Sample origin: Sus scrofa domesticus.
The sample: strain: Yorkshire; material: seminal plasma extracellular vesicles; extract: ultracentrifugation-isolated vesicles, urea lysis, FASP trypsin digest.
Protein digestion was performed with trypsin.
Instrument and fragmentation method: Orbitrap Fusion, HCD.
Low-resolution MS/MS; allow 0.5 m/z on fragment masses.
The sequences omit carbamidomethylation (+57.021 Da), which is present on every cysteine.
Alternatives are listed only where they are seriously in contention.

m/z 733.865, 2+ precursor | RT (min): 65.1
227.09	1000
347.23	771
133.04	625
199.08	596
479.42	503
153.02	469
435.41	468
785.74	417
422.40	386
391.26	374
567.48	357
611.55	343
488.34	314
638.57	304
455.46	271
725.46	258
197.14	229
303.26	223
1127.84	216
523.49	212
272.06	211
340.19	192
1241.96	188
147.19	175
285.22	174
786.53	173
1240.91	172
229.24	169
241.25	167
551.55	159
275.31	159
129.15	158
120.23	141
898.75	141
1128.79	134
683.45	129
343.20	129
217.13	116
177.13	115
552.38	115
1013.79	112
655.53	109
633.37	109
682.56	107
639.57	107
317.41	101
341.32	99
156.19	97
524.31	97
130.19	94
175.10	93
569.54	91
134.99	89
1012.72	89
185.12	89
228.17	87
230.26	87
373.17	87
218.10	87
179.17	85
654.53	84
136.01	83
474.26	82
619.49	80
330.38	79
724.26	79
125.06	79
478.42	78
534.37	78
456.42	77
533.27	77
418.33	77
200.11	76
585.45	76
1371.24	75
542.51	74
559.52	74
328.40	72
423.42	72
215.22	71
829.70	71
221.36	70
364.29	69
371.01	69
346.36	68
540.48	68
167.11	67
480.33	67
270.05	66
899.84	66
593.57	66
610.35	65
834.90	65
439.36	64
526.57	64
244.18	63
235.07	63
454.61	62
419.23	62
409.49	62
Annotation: {"227.09": "b2", "199.08": "a2", "785.74": "y7", "422.40": "y4", "638.57": "y6", "455.46": "b4", "1127.84": "y10", "340.19": "b3", "147.19": "y1", "1240.91": "y11", "551.55": "y5", "275.31": "y3", "120.23": "imm F", "898.75": "y8 or b8-18", "1128.79": "y10 M+1", "682.56": "b6", "639.57": "y6 M+1", "569.54": "b5", "1012.72": "y9", "534.37": "y5-17", "456.42": "b4 M+1", "423.42": "y4 M+1", "829.70": "b7"}
Best hit: PEIDNIFSEFGAK (prob. 99%)
PTMs: none | Molecular formula: C67H99N15O22 | Calculated mass: 1465.7089 Da | Bond coverage: 10 of 12 | Order not shown by the fragments: P1-E2, G11-A12